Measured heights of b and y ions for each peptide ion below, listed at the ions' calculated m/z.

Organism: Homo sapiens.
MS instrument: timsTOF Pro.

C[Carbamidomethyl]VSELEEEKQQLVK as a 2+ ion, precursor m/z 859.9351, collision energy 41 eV
246.181 | 24 [y(2)]; 260.106 | 75 [b(2)]; 347.138 | 98 [b(3)]; 359.265 | 43 [y(3)]; 476.181 | 36 [b(4)]
487.324 | 64 [y(4)]; 589.265 | 54 [b(5)]; 615.382 | 63 [y(5)]; 718.308 | 100 [b(6)]; 743.477 | 42 [y(6)]
847.350 | 9 [b(7)]; 872.520 | 58 [y(7)]; 976.393 | 27 [b(8)]; 1001.563 | 85 [y(8)]; 1104.488 | 39 [b(9)]
1130.605 | 26 [y(9)]; 1232.546 | 9 [b(10)]; 1243.689 | 35 [y(10)]; 1459.764 | 10 [y(12)]; 1473.689 | 23 [b(12)]

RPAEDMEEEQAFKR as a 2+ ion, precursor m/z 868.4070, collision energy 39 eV
254.161 | 34 [b(2)]; 450.282 | 7 [y(3)]; 454.241 | 44 [b(4)]; 521.319 | 27 [y(4)]; 569.268 | 100 [b(5)]
649.378 | 38 [y(5)]; 778.421 | 43 [y(6)]; 829.351 | 31 [b(7)]; 907.463 | 31 [y(7)]; 1036.506 | 15 [y(8)]
1087.436 | 23 [b(9)]; 1167.546 | 15 [y(9)]; 1282.573 | 30 [y(10)]; 1561.695 | 14 [b(13)]; 1579.706 | 23 [y(13)]

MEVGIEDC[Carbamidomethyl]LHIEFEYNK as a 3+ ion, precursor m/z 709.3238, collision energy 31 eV
261.090 | 36 [b(2)]; 360.159 | 23 [b(3)]; 417.180 | 28 [b(4)]; 530.264 | 24 [b(5)]; 553.262 | 12 [y(4)]
596.803 | 21 [y(9)++]; 659.307 | 5 [b(6)]; 676.819 | 21 [y(10)++]; 700.330 | 25 [y(5)]; 734.332 | 24 [y(11)++]
774.334 | 20 [b(7)]; 798.854 | 36 [y(12)++]; 829.373 | 11 [y(6)]; 855.396 | 10 [y(13)++]; 883.906 | 100 [y(14)++]
933.441 | 41 [y(15)++]; 934.365 | 5 [b(8)]; 942.457 | 14 [y(7)]; 990.429 | 10 [b(16)++]; 997.962 | 51 [y(16)++]
1079.516 | 15 [y(8)]; 1352.630 | 22 [y(10)]

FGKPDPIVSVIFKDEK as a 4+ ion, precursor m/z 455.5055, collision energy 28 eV
273.140 | 34 [b(5)++]; 276.155 | 41 [y(2)]; 321.666 | 60 [b(6)++]; 333.192 | 42 [b(3)]; 391.182 | 40 [y(3)]
430.245 | 95 [b(4)]; 439.753 | 67 [y(7)++]; 483.269 | 63 [y(8)++]; 519.277 | 63 [y(4)]; 545.272 | 57 [b(5)]
589.345 | 29 [y(10)++]; 637.871 | 9 [y(11)++]; 642.325 | 57 [b(6)]; 666.346 | 100 [y(5)]; 695.385 | 60 [y(12)++]
755.409 | 40 [b(7)]; 779.430 | 44 [y(6)]; 854.477 | 10 [b(8)]; 878.498 | 52 [y(7)]; 965.530 | 40 [y(8)]
1064.599 | 26 [y(9)]; 1177.683 | 64 [y(10)]